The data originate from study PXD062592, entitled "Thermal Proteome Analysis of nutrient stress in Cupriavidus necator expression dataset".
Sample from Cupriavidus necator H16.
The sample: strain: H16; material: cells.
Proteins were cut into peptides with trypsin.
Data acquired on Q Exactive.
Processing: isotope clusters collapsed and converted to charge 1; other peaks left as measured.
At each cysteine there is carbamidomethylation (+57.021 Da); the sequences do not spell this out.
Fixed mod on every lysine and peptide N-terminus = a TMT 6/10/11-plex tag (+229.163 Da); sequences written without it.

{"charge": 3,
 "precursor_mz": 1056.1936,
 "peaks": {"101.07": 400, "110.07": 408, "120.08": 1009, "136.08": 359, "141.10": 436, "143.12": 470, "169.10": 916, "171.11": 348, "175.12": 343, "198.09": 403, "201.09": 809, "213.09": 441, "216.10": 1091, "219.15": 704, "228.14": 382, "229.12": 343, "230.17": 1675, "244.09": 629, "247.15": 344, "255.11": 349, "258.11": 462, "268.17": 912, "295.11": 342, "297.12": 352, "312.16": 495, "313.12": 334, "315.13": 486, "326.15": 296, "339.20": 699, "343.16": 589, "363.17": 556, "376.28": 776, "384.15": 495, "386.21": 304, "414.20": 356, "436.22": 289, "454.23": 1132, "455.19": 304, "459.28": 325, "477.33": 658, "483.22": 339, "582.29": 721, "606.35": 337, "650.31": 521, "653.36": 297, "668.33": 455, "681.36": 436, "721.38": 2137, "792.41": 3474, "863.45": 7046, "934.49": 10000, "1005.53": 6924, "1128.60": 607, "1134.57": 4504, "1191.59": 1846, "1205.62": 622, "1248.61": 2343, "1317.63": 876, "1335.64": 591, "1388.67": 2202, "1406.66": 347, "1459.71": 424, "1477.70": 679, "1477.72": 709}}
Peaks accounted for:
imm(Q): 101.07
imm(F): 120.08
internal-PA-28: 141.10
internal-AV-28: 143.12
internal-PA: 169.10
internal-AV: 171.11
internal-SQ-18: 198.09
internal-AE: 201.09
internal-SQ: 216.10
internal-FV-28: 219.15
internal-AGV: 228.14
internal-VE: 229.12
tag ion: 230.17
internal-EGG: 244.09
internal-FV: 247.15
internal-DAA: 258.11
internal-PAV: 268.17
internal-AEGG: 315.13
internal-PAVA: 339.20
internal-AAAE: 343.16
internal-SQF: 363.17
internal-PAVAD: 454.23
b3: 459.28
b4: 606.35
b5: 721.38
b6: 792.41
b7: 863.45
b8: 934.49
b9: 1005.53
b10: 1134.57
b11: 1191.59
b12: 1248.61
b13-18: 1317.63
b13: 1335.64
b14-18: 1388.67
b15-18: 1459.71
b15: 1477.72
Putative peptide: GTAFDAAAAEGGSAAVETLPAVADAGVSQFVS - 90%
Elemental formula: C135[13C]4H217N34[15N]O49 | Calculated monoisotopic mass: 3165.5669 Da | Error: -2.5 ppm | Share of listed intensity explained: 83% | Source protein: Electron transfer flavoprotein subunit alpha (fixB, Q0KDF9) | Position in protein: 149-180 | Species: Cupriavidus necator | Order not fixed by the main ion series: G1-A3, V16-S32